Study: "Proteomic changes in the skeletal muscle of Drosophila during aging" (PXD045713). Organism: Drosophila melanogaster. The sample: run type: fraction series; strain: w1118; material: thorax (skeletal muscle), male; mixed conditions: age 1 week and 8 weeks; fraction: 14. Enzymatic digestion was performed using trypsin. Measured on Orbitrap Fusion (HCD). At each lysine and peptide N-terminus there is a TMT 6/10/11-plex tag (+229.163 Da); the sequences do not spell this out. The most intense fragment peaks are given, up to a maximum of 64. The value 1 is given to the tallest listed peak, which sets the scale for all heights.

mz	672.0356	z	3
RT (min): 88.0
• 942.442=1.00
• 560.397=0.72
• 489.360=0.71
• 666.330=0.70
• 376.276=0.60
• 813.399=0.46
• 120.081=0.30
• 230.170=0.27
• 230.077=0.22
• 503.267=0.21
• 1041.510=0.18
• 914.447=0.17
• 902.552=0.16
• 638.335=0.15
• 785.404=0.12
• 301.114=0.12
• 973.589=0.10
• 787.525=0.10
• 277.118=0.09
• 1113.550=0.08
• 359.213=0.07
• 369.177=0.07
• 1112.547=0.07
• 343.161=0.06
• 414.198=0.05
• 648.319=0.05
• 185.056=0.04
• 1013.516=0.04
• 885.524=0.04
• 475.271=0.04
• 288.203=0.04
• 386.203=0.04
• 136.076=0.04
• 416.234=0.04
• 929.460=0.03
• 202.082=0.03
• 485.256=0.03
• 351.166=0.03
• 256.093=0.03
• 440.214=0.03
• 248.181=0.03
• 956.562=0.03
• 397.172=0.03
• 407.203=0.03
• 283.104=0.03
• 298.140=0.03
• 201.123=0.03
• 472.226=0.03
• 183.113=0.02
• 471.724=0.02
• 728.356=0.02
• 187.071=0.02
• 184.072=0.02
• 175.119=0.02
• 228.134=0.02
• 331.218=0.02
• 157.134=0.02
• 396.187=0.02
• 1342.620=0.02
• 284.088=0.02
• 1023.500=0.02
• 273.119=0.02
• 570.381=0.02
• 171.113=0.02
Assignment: EGSYFEVADNLALK
Confidence: confident
PTMs: only the fixed ones; Mass error: +1.2 ppm; Share of listed intensity explained: 91%; Cleavages seen: 12 of 13; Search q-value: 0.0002; Protein's organism: Drosophila melanogaster; Observed mass: 2013.085 Da
Labelled peaks: 120.081 imm F, 136.076 imm Y, 171.113 int. VA, 187.071 int. AD, 202.082 int. DN-CO, 228.134 int. NL, 230.077 int. DN, 230.170 intact tag, 277.118 int. FE, 301.114 int. ADN, 331.218 a1, 343.161 int. DNL, 359.213 b1, 376.276 y1, 414.198 int. ADNL, 416.234 b2, 475.271 a3, 485.256 b3-H2O, 489.360 y2, 503.267 b3, 560.397 y3, 638.335 a4, 648.319 b4-H2O, 666.330 b4, 785.404 a5, 787.525 y5, 813.399 b5, 885.524 y6-NH3, 902.552 y6, 914.447 a6, 942.442 b6, 956.562 y7-NH3, 973.589 y7, 1013.516 a7, 1023.500 b7-H2O, 1041.510 b7, 1112.547 b8, 1113.550 b8 13C